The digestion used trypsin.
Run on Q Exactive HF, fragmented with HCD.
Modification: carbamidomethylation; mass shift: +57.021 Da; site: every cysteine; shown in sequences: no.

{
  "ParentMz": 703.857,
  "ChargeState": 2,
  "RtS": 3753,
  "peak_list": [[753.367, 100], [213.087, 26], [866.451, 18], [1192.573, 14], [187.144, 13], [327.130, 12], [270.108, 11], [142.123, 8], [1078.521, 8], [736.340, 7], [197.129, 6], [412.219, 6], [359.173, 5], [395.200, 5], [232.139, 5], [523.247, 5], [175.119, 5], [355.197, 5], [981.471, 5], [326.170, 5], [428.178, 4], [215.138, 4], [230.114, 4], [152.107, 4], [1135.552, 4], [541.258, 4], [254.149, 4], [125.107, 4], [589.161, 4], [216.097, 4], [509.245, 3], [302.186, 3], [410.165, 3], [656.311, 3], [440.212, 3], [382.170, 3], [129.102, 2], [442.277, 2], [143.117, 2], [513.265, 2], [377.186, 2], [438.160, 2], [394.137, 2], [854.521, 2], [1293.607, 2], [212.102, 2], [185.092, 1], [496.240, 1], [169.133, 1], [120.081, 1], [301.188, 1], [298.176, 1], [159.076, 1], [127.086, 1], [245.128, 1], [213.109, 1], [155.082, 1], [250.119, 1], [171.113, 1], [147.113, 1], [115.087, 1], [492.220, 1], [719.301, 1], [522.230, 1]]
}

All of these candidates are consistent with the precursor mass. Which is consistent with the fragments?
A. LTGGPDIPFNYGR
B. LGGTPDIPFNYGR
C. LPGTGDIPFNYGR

A, sequence LTGGPDIPFNYGR. Match counts for b and y ions: 15 for A, 13 for B and 11 for C.

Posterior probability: 0.99
Interpreted peaks:
ion	m/z
immonium F	120.08
internal GP-CO	127.09
internal GP	155.08
internal TG	159.08
y1	175.12
internal PD-CO	185.09
a2	187.14
b2-H2O	197.13
internal GGP	212.10
internal PD	213.09
b2	215.14
internal TGG	216.10
y2	232.14
internal PF	245.13
b3-H2O	254.15
internal GPD	270.11
internal PDI	326.17
internal GGPD	327.13
internal PFN	359.17
y6^2+	377.19
y3	395.20
y4-NH3	492.22
y4	509.25
a6	513.27
internal PFNY	522.23
b6-H2O	523.25
b6	541.26
y5	656.31
y6-NH3	736.34
y6	753.37
y7	866.45
y8	981.47
y9	1078.52
y10	1135.55
y11	1192.57
y12	1293.61